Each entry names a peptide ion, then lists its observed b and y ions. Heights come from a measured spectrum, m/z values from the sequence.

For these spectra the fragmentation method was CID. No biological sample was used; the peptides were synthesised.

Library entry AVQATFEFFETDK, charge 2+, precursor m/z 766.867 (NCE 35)
1163.53, 100 y9;
1062.48, 90 y8;
915.41, 81 y7;
786.37, 57 y6;
639.30, 48 y5;
492.23, 33 y4;
618.32, 23 b6;
363.19, 18 y3;
894.44, 18 b8;
471.26, 17 b5;
1041.50, 17 b9;
747.37, 16 b7;
1170.55, 16 b10;
731.35, 15 y12(2+);
681.81, 12 y11(2+);
370.21, 10 b4;
1271.59, 6 b11;
1234.56, 5 y10;
262.14, 4 y2;
1386.62, 4 b12;
299.17, 3 b3;
582.27, 3 y9(2+);
617.78, 3 y10(2+);
531.74, 2 y8(2+);
458.21, 1 y7(2+)

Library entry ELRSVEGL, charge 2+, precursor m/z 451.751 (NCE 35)
189.12, 100 y2;
714.38, 54 b6;
318.17, 27 y3;
585.34, 24 b5;
771.40, 19 b7;
660.37, 17 y6;
132.10, 12 y1;
386.20, 10 b7(2+);
504.27, 10 y5;
399.24, 8 b3;
387.23, 5 y7(2+);
243.13, 3 b2;
417.23, 3 y4;
486.27, 3 b4;
357.69, 2 b6(2+)

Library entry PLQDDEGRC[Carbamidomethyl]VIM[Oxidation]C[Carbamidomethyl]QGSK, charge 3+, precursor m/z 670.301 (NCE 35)
899.88, 100 y15(2+);
835.85, 35 y14(2+);
956.42, 25 y16(2+);
720.82, 19 y12(2+);
778.34, 16 y13(2+);
656.30, 14 y11(2+);
569.26, 8 b5;
585.76, 7 b10(2+);
839.38, 7 y7;
339.20, 6 b3;
726.29, 6 y6;
211.14, 5 b2;
454.23, 5 b4;
859.87, 5 b14(2+);
642.31, 4 b11(2+);
536.23, 2 b9(2+);
579.26, 2 y5;
627.79, 2 y10(2+);
698.30, 2 b6;
715.82, 2 b12(2+);
420.19, 1 y7(2+);
456.21, 1 b8(2+);
795.84, 1 b13(2+);
931.90, 1 b16(2+);
938.44, 1 y8

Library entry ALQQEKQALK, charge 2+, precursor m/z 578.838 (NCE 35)
570.29, 100 b5;
486.78, 37 y8(2+);
1010.56, 34 b9;
543.32, 28 y9(2+);
844.49, 25 y7;
897.48, 22 b8;
459.29, 19 y4;
587.39, 18 y5;
716.43, 17 y6;
826.44, 17 b7;
441.25, 13 b4;
698.38, 11 b6;
331.23, 10 y3;
260.20, 9 y2;
313.19, 9 b3;
449.24, 9 b8(2+);
505.79, 7 b9(2+);
972.55, 7 y8;
185.13, 5 b2;
413.72, 5 b7(2+);
422.75, 4 y7(2+)

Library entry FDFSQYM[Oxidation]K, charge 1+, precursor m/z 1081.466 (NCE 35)
819.37, 100 y6;
788.33, 25 b6;
457.21, 17 y3;
935.36, 13 b7;
672.30, 11 y5;
625.26, 7 b5;
585.27, 5 y4;
410.17, 2 b3;
934.40, 2 y7;
497.20, 1 b4